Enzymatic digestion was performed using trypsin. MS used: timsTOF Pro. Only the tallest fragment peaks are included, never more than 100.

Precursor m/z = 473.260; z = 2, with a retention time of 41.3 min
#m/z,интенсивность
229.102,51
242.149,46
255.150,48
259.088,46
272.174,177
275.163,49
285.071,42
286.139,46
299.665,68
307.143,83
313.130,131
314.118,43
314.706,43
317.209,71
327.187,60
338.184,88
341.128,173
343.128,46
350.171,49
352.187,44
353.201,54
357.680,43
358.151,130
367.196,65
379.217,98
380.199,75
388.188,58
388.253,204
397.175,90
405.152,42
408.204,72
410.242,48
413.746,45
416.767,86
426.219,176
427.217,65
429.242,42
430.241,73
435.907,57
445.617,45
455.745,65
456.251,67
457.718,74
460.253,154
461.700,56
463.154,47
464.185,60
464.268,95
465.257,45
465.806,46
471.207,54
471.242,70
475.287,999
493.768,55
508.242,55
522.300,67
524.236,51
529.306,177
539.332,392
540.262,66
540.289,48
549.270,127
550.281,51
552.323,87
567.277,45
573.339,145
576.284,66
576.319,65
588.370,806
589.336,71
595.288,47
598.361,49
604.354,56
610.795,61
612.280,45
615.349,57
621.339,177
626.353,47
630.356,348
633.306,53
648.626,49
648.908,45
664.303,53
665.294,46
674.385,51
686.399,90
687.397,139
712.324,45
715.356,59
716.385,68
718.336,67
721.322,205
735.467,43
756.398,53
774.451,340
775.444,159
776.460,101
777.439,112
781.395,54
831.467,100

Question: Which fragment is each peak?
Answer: {"y5": 475.287, "y6": 588.370, "y7": 774.451, "y4": 388.253, "b3-NH3": 341.128, "b3": 358.151, "y7-NH3 2+": 379.217, "b4": 471.242, "b5-H2O": 540.262, "b8-H2O": 781.395, "internal-AIG": 242.149, "b6-NH3": 612.280}

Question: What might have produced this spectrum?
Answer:
1. GNWISAIGK, 98%

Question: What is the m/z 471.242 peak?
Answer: That peak, m/z 471.242, is b4: the first 4 residues (GNWI), charge 1+.

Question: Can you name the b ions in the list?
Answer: b3 and b4.

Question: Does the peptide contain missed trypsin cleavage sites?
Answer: No.